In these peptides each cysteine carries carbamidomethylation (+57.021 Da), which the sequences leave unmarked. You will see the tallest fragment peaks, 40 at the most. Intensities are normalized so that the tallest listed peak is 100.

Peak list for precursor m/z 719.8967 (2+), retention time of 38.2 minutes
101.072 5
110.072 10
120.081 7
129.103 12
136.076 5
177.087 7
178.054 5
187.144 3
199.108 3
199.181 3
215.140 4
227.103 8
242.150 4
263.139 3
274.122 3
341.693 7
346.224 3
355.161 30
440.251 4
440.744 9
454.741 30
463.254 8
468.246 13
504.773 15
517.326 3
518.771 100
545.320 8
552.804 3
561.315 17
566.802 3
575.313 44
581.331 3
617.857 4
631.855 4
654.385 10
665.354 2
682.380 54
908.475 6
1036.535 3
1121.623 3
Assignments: 177.087 = y(2) +TG; 545.320 = b(4); 682.380 = b(5) +H; 908.475 = b(7) +PE; 454.741 = b(7)++; 1036.535 = b(8) +Q; 518.771 = b(8)++; 575.313 = b(9)++ +L; 631.855 = b(10)++ +I; 665.354 = b(5)-NH3; 566.802 = b(9)-NH3++; 517.326 = a(4); 654.385 = a(5); 187.144 = int. IT-CO; 199.108 = int. PE-CO; 215.140 = int. IT; 227.103 = int. PE; 242.150 = int. QL; 355.161 = int. PEQ; 468.246 = int. PEQL; 581.331 = int. PEQLI; 101.072 = immonium Q; 110.072 = immonium H; 120.081 = immonium F
Leading candidate: RQLFHPEQLITG
Posterior probability: 99%
Modified residues: none; Elemental formula: C65H103N19O18; Theoretical neutral mass: 1437.7728 Da; Precursor mass error: +4.2 ppm; Explained intensity: 78%; Bonds covered: 6 of 11; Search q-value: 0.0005; Order not fixed by the main ion series: R1-F4, P6-E7, T11-G12

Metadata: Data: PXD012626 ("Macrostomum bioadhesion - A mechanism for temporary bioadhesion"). The sample analysed here came from Macrostomum lignano. Sample conditions: strain: DV1; material: tail tissue; extract: deglycosylated. The proteins were cleaved with Lys-N. The measurements used Q Exactive as the mass spectrometer and HCD for fragmentation.